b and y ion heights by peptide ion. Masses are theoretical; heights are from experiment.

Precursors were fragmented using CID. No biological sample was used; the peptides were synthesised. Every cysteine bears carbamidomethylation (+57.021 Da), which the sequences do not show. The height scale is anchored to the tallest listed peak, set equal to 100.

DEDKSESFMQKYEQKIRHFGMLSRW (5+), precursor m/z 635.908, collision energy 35
181.103   1 y2(2+)
205.097   5 y1
244.603   4 b4(2+)
245.077   6 b2
281.161   2 y4(2+)
288.119   1 b5(2+)
345.173   1 y8(3+)
346.681   2 y5(2+)
352.640   1 b6(2+)
360.104   4 b3
361.198   2 y2
375.192   2 y6(2+)
396.156   3 b7(2+)
397.206   3 y9(3+)
442.527   2 b11(3+)
448.230   32 y3
448.726   32 y7(2+)
477.599   11 y11(3+)
488.199   3 b4
517.255   6 y8(2+)
520.286   53 y12(3+)
561.314   48 y4
563.300   5 y13(3+)
575.231   5 b5
582.582   3 b14(3+)
599.240   37 b10(2+)
617.654   33 y14(3+)
625.281   2 b15(3+)
651.848   25 y10(2+)
660.353   20 y15(3+)
663.288   3 b11(2+)
692.355   24 y5
704.273   16 b6
715.009   5 b17(3+)
715.896   13 y11(2+)
746.719   100 y17(3+)
749.376   25 y6
779.925   9 y12(2+)
791.305   20 b7
795.742   33 y18(3+)
809.341   33 b13(2+)
809.718   33 b19(3+)
824.752   30 y19(3+)
828.725   21 b20(3+)
844.446   10 y13(2+)
867.767   8 y20(3+)
872.405   16 b21(3+)
873.370   17 b14(2+)
925.978   23 y14(2+)
937.417   5 b15(2+)
938.374   19 b8
939.111   9 b23(3+)
939.476   9 y22(3+)
977.818   1 y23(3+)
990.025   8 y15(2+)
991.144   4 b24(3+)
993.959   1 b16(2+)
1033.504   2 y8
1054.055   2 y16(2+)
1069.414   3 b9
1119.575   1 y17(2+)
1140.539   1 b18(2+)
1189.605   1 y9
1197.473   3 b10
1214.073   1 b19(2+)
1236.625   1 y19(2+)
1242.584   1 b20(2+)
1301.146   1 y20(2+)
1302.689   1 y10
1325.568   1 b11
1408.163   1 b23(2+)
1466.223   1 y23(2+)
1617.674   1 b13
1745.732   1 b14

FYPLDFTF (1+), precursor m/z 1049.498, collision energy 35
311.139   1 b2
408.192   1 b3
414.202   1 y3
521.276   3 b4
529.229   1 y4
636.303   5 b5
642.313   1 y5
739.366   100 y6
783.371   24 b6
884.419   76 b7
902.429   25 y7

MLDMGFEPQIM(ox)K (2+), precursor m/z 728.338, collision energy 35
245.132   5 b2
294.148   8 y2
360.159   32 b3
381.197   1 y6(2+)
407.232   7 y3
454.731   1 y7(2+)
483.242   2 y8(2+)
491.199   7 b4
535.291   2 y4
548.221   15 b5
606.275   14 y10(2+)
632.344   100 y5
662.817   6 y11(2+)
695.289   25 b6
761.386   39 y6
824.332   54 b7
908.455   31 y7
921.384   1 b8
965.476   64 y8
1049.443   7 b9
1096.517   18 y9
1162.527   14 b10
1211.543   27 y10
1309.562   9 b11
1324.628   1 y11

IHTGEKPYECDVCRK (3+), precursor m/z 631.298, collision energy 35
205.113   1 b4(2+)
232.126   1 y3(2+)
251.150   21 b2
281.660   1 y4(2+)
303.214   1 y2
339.174   1 y5(2+)
352.198   3 b3
382.208   1 b7(2+)
409.219   1 b4
419.189   3 y6(2+)
463.245   2 y3
463.740   2 b8(2+)
483.710   1 y7(2+)
528.261   1 b9(2+)
538.262   2 b5
562.313   5 y4
608.277   1 b10(2+)
613.768   8 y9(2+)
665.790   3 b11(2+)
666.357   3 b6
677.340   4 y5
677.816   4 y10(2+)
742.337   1 y11(2+)
763.410   1 b7
770.848   30 y12(2+)
795.340   1 b13(2+)
821.372   100 y13(2+)
837.371   3 y6
873.390   3 b14(2+)
889.901   1 y14(2+)
926.473   1 b8
966.413   1 y7
1055.516   1 b9
1129.476   1 y8
1215.546   1 b10
1226.529   2 y9
1330.573   1 b11
1354.624   1 y10
1429.642   1 b12

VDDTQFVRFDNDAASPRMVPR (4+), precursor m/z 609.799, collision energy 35
175.119   3 y1
186.124   1 y3(2+)
215.103   44 b2
252.483   1 y6(3+)
272.172   11 y2
281.494   1 y7(3+)
305.173   1 y8(3+)
329.694   2 y5(2+)
330.130   27 b3
367.194   8 y10(3+)
371.240   4 y3
378.221   3 y6(2+)
405.208   3 y11(3+)
421.737   4 y7(2+)
431.177   33 b4
443.551   5 y12(3+)
457.255   20 y8(2+)
492.574   100 y13(3+)
492.774   100 y9(2+)
502.281   9 y4
550.287   34 y10(2+)
554.775   6 b9(2+)
559.236   39 b5
607.309   1 y11(2+)
612.288   5 b10(2+)
645.638   4 b17(3+)
658.382   4 y5
664.822   39 y12(2+)
669.310   9 b11(2+)
689.318   25 b18(3+)
706.304   29 b6
722.341   6 b19(3+)
726.823   30 b12(2+)
738.357   43 y13(2+)
754.692   6 b20(3+)
755.435   6 y6
797.860   5 b14(2+)
805.373   35 b7
816.407   3 y14(2+)
841.376   4 b15(2+)
842.466   2 y7
913.504   1 y8
939.476   1 y16(2+)
961.474   5 b8
984.541   1 y9
1003.505   1 y17(2+)
1033.473   1 b18(2+)
1083.008   1 b19(2+)
1099.568   1 y10
1108.542   1 b9
1131.534   1 b20(2+)
1223.569   2 b10
1337.612   1 b11

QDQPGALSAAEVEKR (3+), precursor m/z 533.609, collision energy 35
175.119   1 y1
216.632   1 y3(2+)
244.093   5 b2
266.166   1 y4(2+)
303.214   10 y2
330.687   1 y5(2+)
366.206   2 y6(2+)
372.151   3 b3
401.725   1 y7(2+)
432.257   2 y3
445.241   6 y8(2+)
469.204   1 b4
501.783   11 y9(2+)
526.226   1 b5
531.325   1 y4
537.301   1 y10(2+)
565.812   10 y11(2+)
597.263   1 b6
614.338   100 y12(2+)
660.367   2 y5
678.367   10 y13(2+)
710.347   1 b7
712.854   1 b14(2+)
731.405   2 y6
735.881   3 y14(2+)
797.379   1 b8
802.442   1 y7
868.416   1 b9
889.474   1 y8
939.453   1 b10
1002.558   1 y9
1068.496   1 b11
1130.616   1 y11
1167.564   1 b12
1296.607   1 b13

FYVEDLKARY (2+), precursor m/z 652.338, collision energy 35
311.139   48 b2
325.703   2 y5(2+)
338.182   9 y2
383.216   7 y6(2+)
409.219   38 y3
410.207   17 b3
447.738   9 y7(2+)
448.232   9 b7(2+)
497.272   100 y8(2+)
537.314   37 y4
539.250   9 b4
561.801   65 b9(2+)
578.803   38 y9(2+)
654.277   1 b5
765.425   48 y6
767.361   9 b6
894.468   71 y7
895.456   22 b7
966.493   6 b8
993.536   61 y8
1122.594   1 b9
1156.600   2 y9

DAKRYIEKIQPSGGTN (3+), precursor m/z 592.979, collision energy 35
187.071   1 b2
234.108   3 y2
236.137   1 b4(2+)
291.130   1 y3
315.166   1 b3
317.669   1 b5(2+)
348.151   1 y4
374.211   2 b6(2+)
435.183   1 y5
438.732   2 b7(2+)
451.241   1 y9(2+)
471.267   1 b4
502.780   10 b8(2+)
532.236   32 y6
559.322   10 b9(2+)
572.304   10 y11(2+)
623.351   65 b10(2+)
634.331   1 b5
653.836   1 y12(2+)
660.295   2 y7
671.878   5 b11(2+)
715.394   14 b12(2+)
731.886   1 y13(2+)
743.904   14 b13(2+)
747.415   2 b6
772.415   22 b14(2+)
773.379   23 y8
795.934   5 y14(2+)
822.939   100 b15(2+)
831.452   1 y15(2+)
876.457   4 b7
901.474   1 y9
1004.552   1 b8
1030.516   1 y10
1117.636   1 b9
1143.600   1 y11
1245.695   1 b10
1306.664   1 y12
1342.748   1 b11

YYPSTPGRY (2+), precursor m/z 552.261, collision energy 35
182.081   1 y1
246.632   1 y4(2+)
297.156   1 y5(2+)
327.134   27 b2
338.182   1 y2
389.198   100 y7(2+)
395.204   1 y3
424.187   1 b3
461.725   1 b8(2+)
470.730   1 y8(2+)
492.257   10 y4
511.219   1 b4
593.304   3 y5
612.266   4 b5
680.336   3 y6
709.319   1 b6
766.341   1 b7
777.389   66 y7
922.442   1 b8
940.452   1 y8

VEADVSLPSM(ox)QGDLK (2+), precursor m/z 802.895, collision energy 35
229.118   1 b2
260.197   1 y2
300.155   1 b3
375.224   1 y3
415.182   5 b4
432.245   1 y4
446.216   1 y8(2+)
514.251   6 b5
546.274   1 y10(2+)
560.304   2 y5
595.808   1 y11(2+)
601.283   3 b6
653.321   1 y12(2+)
688.840   2 y13(2+)
707.339   1 y6
714.367   23 b7
753.361   1 y14(2+)
794.371   4 y7
811.420   1 b8
891.424   100 y8
898.452   1 b9
1004.508   14 y9
1045.487   1 b10
1091.540   33 y10
1173.546   1 b11
1190.609   4 y11
1230.567   1 b12
1305.635   2 y12
1345.594   2 b13
1376.673   1 y13
1458.678   2 b14
1505.715   1 y14

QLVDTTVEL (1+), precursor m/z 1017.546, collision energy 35
341.218   5 b3
360.213   1 y3
456.245   9 b4
461.261   3 y4
557.293   8 b5
562.308   3 y5
658.341   34 b6
677.335   9 y6
757.409   100 b7
776.404   6 y7
886.452   76 b8
889.488   1 y8

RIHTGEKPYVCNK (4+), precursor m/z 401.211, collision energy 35
131.081   2 y2(2+)
136.422   4 b3(3+)
147.113   12 y1
170.105   1 b4(3+)
204.129   22 b3(2+)
211.097   4 y3(2+)
232.126   7 b6(3+)
254.653   11 b4(2+)
260.631   9 y4(2+)
261.156   19 y2
270.192   24 b2
274.824   9 b7(3+)
283.164   4 b5(2+)
303.493   2 y7(3+)
307.175   2 b8(3+)
342.163   3 y5(2+)
346.508   93 y8(3+)
347.685   7 b6(2+)
361.530   12 b9(3+)
365.515   6 y9(3+)
390.689   96 y6(2+)
394.552   24 b10(3+)
407.251   29 b3
411.733   12 b7(2+)
421.186   56 y3
444.884   8 y11(3+)
447.896   12 b11(3+)
454.737   7 y7(2+)
460.259   3 b8(2+)
482.578   2 y12(3+)
485.910   100 b12(3+)
508.299   4 b4
519.258   12 y8(2+)
520.255   66 y4
541.791   2 b9(2+)
547.769   66 y9(2+)
565.320   2 b5
591.325   8 b10(2+)
598.292   66 y10(2+)
666.822   2 y11(2+)
671.340   9 b11(2+)
683.318   15 y5
694.363   7 b6
780.371   17 y6
822.458   1 b7
908.466   1 y7
919.511   1 b8
1094.530   1 y9